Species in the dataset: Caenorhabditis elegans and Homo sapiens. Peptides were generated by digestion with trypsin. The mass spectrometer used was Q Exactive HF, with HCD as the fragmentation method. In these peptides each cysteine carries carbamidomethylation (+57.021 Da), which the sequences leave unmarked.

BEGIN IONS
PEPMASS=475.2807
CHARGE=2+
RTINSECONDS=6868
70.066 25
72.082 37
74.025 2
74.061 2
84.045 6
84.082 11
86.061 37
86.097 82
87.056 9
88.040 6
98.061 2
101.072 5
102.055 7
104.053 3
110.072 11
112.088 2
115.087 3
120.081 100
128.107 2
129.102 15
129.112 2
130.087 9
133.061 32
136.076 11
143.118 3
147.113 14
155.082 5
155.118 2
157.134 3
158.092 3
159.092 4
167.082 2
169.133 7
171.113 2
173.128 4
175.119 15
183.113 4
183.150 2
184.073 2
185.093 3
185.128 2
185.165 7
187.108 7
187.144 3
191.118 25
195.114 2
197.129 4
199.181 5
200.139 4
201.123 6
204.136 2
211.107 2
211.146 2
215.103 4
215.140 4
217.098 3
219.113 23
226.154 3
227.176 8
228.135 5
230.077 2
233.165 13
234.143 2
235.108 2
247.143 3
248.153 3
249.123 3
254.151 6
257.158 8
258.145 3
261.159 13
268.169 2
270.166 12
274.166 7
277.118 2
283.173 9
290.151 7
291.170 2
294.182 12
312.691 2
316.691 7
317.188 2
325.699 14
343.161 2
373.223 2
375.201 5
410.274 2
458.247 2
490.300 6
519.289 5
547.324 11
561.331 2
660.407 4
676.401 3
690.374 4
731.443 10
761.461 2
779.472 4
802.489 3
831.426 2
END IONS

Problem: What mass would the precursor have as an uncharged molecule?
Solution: That works out to 948.547 Da: (m/z − 1.00728) × 2.

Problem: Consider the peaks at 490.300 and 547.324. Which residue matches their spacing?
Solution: Peak-to-peak difference 57.024; matches glycine (G), residue mass 57.021.

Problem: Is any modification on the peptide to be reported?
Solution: No, none to report.

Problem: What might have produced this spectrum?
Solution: FAALGPVFK
Conf.: 0.99

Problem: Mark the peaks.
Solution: 70.066 is imm(P); 72.082 is imm(V); 84.082 is imm(K-NH3); 86.097 is imm(L/I); 120.081 is imm(F); 129.102 is y1-H2O; 130.087 is y1-NH3; 143.118 is int(LG-CO); 147.113 is y1; 155.082 is int(GP); 157.134 is int(AL-CO); 169.133 is int(PV-CO); 171.113 is int(LG); 185.128 is int(AL); 191.118 is a2; 197.129 is int(PV); 219.113 is b2; 247.143 is int(VF); 254.151 is int(GPV); 274.166 is y5^2+; 290.151 is b3; 294.182 is y2; 490.300 is y4; 547.324 is y5; 660.407 is y6; 731.443 is y7; 802.489 is y8

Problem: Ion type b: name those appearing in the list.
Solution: b2 and b3.

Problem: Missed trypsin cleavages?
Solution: No, none.

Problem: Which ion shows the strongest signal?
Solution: m/z 120.081: imm(F), the immonium ion of phenylalanine.

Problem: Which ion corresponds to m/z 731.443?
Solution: m/z 731.443 is due to y7, that is, the last 7 residues (ALGPVFK), charge 1+.